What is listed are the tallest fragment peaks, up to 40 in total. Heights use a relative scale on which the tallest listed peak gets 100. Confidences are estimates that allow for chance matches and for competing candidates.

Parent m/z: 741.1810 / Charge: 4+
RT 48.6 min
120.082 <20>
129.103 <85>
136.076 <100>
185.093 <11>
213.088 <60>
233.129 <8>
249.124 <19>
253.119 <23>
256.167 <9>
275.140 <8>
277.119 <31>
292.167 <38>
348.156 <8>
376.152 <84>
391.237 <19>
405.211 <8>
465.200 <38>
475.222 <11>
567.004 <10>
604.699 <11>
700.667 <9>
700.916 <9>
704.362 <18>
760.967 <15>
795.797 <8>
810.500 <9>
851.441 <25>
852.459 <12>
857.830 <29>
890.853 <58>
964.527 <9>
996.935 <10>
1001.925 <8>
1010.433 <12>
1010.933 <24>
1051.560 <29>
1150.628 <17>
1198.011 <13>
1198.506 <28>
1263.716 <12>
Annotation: 405.211 is y4; 851.441 is y8; 964.527 is y9; 1051.560 is y10; 1150.628 is y11; 1263.716 is y12; 795.797 is y23 3+; 857.830 is y25 3+; 890.853 is y26 3+; 292.167 is b2; 391.237 is b3; 567.004 is b16 3+; 604.699 is b17 3+; 129.103 is y1-H2O; 275.140 is b2-NH3; 120.082 is imm. F; 136.076 is imm. Y
Assignment: YKVSVTLSGKKVTGHILVSLFGNKGNSK 0.90
Modifications: none
Elemental formula: C134H225N37O38
Calculated mass: 2960.6811 Da
Error: +4.6 ppm
Bonds covered: 9 of 27
Protein: Pancreatic triacylglycerol lipase (PNLIP, P16233)
Protein positions: 357-384
Observed mass: 2960.695 Da
Residues the ladder does not order: Y1-K2, S4-V5, T6-I16, F21-K24, G25-K28

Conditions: Organism(s): Homo sapiens. Digest: trypsin. Ion dissociation was performed by HCD.